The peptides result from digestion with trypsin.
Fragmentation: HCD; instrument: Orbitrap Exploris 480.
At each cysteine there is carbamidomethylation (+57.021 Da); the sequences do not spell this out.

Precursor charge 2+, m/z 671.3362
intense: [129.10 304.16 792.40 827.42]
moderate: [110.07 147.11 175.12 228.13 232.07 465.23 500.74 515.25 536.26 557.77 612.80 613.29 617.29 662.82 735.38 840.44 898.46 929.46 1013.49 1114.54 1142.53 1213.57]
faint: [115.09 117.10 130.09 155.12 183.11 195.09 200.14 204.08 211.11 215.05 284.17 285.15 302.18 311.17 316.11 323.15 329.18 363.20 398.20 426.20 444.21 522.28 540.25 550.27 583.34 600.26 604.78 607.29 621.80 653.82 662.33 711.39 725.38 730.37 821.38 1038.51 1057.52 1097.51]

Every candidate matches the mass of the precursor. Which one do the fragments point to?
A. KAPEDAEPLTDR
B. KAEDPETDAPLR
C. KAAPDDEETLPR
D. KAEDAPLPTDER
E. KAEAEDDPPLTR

Candidate D. b and y ions matched to peaks: 6 for A, 9 for B, 6 for C, 17 for D and 7 for E.

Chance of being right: 0.99
Fragment ions: {"y1": 175.12, "y2": 304.16, "y5": 617.29, "y6": 730.37, "y7": 827.42, "y8": 898.46, "y9": 1013.49, "y10": 1142.53, "y11": 1213.57, "y11++": 607.29, "b2": 200.14, "b3": 329.18, "b4": 444.21, "b5": 515.25, "b7": 725.38, "b7++": 363.20, "b10": 1038.51, "y5-NH3": 600.26, "b2-NH3": 183.11, "b3-H2O": 311.17, "b4-H2O": 426.20, "prec-H2O++": 662.33, "prec-NH3++": 662.82, "int AED": 316.11}
Probably mixed in: VQGQHGPFQSTR (2+, m/z 671.34): b2 228.13, b3 285.15, b5 550.27, y6 735.38, y7 792.40, y8 929.46, y9 1057.52, y10 1114.54